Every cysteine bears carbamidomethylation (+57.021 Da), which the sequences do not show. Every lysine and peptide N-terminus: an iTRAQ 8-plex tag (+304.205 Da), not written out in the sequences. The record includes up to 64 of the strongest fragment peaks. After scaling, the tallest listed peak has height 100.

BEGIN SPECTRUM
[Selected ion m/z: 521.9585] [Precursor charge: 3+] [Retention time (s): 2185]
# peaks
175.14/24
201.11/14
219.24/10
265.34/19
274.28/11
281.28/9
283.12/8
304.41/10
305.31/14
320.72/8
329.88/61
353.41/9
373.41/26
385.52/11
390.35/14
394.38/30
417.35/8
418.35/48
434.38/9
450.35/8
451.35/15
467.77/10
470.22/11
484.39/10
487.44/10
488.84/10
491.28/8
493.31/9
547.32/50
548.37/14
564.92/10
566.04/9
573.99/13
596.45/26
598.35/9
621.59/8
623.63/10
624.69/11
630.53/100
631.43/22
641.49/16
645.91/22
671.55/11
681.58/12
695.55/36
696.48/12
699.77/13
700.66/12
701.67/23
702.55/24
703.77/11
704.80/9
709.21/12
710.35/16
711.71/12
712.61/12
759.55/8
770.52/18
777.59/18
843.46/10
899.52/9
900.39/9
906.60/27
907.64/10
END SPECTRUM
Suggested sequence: LETEEERVVR
Confidence: 99%
PTMs: only the fixed ones | Formula: C59[13C]7H114N19[15N]O23 | Theoretical neutral mass: 1562.8571 Da | Precursor error: -2.2 ppm | Intensity explained: 52% | Precursor neutral mass: 1562.854 Da | Residues the ladder does not order: T3-E4, E6-R7
What each peak is:
630.53 b3-H2O
329.88 y5++
547.32 b2
418.35 b1
695.55 b9++
394.38 y6++
906.60 b5
596.45 b7++
373.41 y3
175.14 y1
631.43 b3-H2O isotope
645.91 b8++
777.59 b4
548.37 b2 isotope
390.35 a1
573.99 y9++
274.28 y2
907.64 b5 isotope
759.55 b4-H2O

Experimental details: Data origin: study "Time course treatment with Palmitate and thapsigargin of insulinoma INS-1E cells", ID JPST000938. The sample analysed here came from Rattus rattus. Conditions of this sample: material: INS-1E insulinoma cells; strain: INS-1E. The digest was prepared with trypsin. The instrument was LTQ Orbitrap Velos, and the fragmentation method was CID. Low-resolution MS/MS; allow 0.5 m/z on fragment masses.